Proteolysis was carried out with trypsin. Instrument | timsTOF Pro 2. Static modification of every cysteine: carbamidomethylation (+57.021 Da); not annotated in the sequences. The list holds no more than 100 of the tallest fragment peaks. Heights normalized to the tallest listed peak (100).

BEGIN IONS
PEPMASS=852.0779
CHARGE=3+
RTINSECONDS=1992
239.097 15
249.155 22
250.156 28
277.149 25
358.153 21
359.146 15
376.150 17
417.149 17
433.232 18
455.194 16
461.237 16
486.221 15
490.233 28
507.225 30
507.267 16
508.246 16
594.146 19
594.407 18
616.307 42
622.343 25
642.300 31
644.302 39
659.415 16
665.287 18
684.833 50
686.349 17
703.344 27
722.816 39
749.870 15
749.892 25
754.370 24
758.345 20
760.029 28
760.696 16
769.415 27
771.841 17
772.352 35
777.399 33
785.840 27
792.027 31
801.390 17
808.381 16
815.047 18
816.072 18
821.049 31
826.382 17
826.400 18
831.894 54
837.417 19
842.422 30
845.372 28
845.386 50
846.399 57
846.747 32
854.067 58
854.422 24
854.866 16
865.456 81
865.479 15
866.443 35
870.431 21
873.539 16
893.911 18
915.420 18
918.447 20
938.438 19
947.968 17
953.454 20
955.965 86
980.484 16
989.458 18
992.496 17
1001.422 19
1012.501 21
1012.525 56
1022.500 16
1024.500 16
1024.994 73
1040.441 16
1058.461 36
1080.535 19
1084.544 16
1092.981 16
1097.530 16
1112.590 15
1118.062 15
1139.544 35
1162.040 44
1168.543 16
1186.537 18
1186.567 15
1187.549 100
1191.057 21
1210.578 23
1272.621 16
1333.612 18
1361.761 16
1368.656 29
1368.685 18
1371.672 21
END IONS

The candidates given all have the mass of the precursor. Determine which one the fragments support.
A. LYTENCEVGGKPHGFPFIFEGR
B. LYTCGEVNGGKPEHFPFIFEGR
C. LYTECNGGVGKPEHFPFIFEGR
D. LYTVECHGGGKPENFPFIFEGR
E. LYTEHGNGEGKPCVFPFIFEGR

Pick E, LYTEHGNGEGKPCVFPFIFEGR. The b and y ion matches total 11 for A, 12 for B, 11 for C, 11 for D and 21 for E.

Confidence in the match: very strong
Peak assignments: 249.155 is a2, 433.232 is y7++, 490.233 is y4-H2O, 508.246 is y4, 616.307 is a5, 642.300 is b12++, 644.302 is b5, 684.833 is y11++, 760.029 is y20+++, 771.841 is b14++, 777.399 is y13++, 845.386 is b15++, 846.399 is precursor-NH3+++, 865.456 is y7, 870.431 is y15++, 893.911 is b16++, 918.447 is y16-H2O++, 955.965 is y17++, 1001.422 is b9, 1012.525 is y8, 1024.500 is y18++, 1040.441 is b10-H2O, 1058.461 is b10, 1097.530 is b19++, 1139.544 is y20++, 1162.040 is b20++, 1168.543 is b11-H2O, 1186.537 is b11, 1368.685 is y11